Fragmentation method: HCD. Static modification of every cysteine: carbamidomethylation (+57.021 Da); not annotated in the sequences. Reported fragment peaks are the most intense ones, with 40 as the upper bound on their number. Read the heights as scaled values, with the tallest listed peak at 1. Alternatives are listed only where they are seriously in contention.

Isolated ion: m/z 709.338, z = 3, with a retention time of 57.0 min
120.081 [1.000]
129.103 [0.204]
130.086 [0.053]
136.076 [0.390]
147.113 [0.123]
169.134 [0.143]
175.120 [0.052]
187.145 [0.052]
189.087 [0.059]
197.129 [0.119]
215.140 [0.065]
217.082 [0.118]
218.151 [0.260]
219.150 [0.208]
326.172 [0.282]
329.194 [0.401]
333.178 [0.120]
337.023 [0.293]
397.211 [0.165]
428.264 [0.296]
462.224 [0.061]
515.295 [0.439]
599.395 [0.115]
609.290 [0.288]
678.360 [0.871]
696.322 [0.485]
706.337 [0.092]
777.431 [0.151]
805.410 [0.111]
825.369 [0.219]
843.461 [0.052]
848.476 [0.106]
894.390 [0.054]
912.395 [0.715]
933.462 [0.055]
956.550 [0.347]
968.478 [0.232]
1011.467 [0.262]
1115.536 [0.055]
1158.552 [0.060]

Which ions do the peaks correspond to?
147.113 [y1]; 218.151 [y2]; 333.178 [y3]; 462.224 [y4]; 609.290 [y5]; 696.322 [y6]; 825.369 [y7]; 912.395 [y8]; 1011.467 [y9]; 215.140 [b2]; 706.337 [b6]; 805.410 [b7]; 968.478 [b8]; 1115.536 [b9]; 129.103 [y1-H2O]; 130.086 [y1-NH3]; 894.390 [y8-H2O]; 197.129 [b2-H2O]; 187.145 [a2]; 189.087 [internal SE-CO]; 217.082 [internal SE]; 120.081 [immonium F]; 136.076 [immonium Y]

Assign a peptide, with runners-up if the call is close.
ITTFQDVYFVSESFEDAK
Confidence in the match: 99%